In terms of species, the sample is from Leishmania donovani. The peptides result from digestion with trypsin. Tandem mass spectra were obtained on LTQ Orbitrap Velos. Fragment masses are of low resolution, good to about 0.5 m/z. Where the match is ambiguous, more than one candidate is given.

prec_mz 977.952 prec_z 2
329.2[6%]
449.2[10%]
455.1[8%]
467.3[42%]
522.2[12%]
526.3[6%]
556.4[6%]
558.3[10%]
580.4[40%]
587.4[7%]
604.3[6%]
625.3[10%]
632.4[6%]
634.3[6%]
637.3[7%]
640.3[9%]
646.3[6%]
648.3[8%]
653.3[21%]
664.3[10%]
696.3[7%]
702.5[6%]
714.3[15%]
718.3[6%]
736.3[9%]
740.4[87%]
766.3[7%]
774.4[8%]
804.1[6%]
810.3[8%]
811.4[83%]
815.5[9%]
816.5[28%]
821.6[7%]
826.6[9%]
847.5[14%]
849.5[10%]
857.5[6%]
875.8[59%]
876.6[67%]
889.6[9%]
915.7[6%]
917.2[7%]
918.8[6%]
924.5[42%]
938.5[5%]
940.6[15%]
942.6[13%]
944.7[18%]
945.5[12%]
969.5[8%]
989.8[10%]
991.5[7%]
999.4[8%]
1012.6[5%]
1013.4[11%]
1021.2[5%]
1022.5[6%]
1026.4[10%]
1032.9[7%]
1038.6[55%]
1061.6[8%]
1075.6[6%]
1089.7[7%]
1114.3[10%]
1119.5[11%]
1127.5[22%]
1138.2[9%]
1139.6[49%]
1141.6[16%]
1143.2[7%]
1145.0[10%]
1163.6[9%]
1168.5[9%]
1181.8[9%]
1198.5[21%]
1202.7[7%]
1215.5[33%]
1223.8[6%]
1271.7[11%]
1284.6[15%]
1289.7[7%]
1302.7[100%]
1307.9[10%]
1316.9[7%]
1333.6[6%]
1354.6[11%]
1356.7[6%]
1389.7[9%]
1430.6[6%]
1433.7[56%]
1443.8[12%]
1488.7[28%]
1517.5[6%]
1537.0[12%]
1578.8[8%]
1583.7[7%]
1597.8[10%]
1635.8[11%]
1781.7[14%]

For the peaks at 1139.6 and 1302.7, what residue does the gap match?
A gap of 163.1 fits tyrosine (Y), residue mass 163.1.

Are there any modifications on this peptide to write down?
Yes, this peptide has carbamidomethylation on C12.

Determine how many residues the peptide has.
A total of 16 residues.

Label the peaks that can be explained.
1302.7 [y10], 740.4 [y5], 811.4 [y6], 875.8 [y14^2+], 1433.7 [y11], 1038.6 [y8], 1139.6 [y9], 467.3 [y3], 924.5 [y7], 580.4 [y4], 1215.5 [b11], 1488.7 [b13], 816.5 [b7], 1127.5 [b10-NH3], 653.3 [b6], 1284.6 [y10-H2O], 940.6 [y15-H2O^2+], 522.2 [b5], 1635.8 [y13-H2O], 625.3 [a6], 449.2 [y3-H2O], 1578.8 [y12-H2O]

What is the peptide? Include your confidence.
GFPGYMYTNLAC(cam)IYER (prob. 99%)

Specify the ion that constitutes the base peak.
Assignment for m/z 1302.7: y10, i.e. the last 10 residues (YTNLACIYER), charge 1+.